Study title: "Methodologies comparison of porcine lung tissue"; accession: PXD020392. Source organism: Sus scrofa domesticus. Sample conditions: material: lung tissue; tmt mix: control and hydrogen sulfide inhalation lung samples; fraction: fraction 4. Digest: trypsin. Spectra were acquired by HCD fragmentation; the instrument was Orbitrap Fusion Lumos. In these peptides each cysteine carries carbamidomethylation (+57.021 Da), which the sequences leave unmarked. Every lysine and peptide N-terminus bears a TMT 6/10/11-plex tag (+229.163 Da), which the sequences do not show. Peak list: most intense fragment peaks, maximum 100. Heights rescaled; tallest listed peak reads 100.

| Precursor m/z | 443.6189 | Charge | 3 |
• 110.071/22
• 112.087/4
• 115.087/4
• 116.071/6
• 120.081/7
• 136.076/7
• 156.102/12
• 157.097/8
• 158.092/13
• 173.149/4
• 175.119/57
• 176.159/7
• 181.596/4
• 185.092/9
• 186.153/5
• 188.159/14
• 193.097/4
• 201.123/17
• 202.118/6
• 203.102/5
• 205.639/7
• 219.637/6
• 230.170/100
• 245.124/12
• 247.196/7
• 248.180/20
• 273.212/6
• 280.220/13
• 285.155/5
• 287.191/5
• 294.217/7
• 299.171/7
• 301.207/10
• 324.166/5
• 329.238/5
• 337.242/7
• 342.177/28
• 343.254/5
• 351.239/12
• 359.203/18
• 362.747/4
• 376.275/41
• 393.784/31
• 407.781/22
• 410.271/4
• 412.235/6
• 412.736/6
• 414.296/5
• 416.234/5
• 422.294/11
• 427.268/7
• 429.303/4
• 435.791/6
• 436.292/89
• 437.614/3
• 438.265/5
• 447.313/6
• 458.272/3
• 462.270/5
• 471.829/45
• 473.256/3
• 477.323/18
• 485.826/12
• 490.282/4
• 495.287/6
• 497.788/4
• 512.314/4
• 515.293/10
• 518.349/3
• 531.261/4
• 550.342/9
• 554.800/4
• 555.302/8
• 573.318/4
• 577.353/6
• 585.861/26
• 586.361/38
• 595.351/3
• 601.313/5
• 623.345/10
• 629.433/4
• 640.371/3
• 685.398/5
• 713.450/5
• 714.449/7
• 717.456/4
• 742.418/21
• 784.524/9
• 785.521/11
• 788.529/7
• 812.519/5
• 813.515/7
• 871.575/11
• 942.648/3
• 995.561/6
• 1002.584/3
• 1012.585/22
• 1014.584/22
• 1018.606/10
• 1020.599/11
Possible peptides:
1. KGGLGVPSR, confident
Chemical formula: C53[13C]8H107N15[15N]2O15
Mass error: +0.5 ppm
Intensity explained: 37%
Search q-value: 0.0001
Observed mass: 1327.835 Da
Assignments:
175.119,y(1) +R
359.203,y(3) +PS
458.272,y(4) +V
515.293,y(5) +G
685.398,y(7) +GL
742.418,y(8) +G
294.217,b(1)^2+ +K
351.239,b(3)^2+ +GG
407.781,b(4)^2+ +L
871.575,b(5) +G
436.292,b(5)^2+
485.826,b(6)^2+ +V
158.092,y(1)-17
245.124,y(2)-17
342.177,y(3)-17
437.614,parent-18^3+
285.155,GGLG internal
112.087,imm. R-17
230.170,intact tag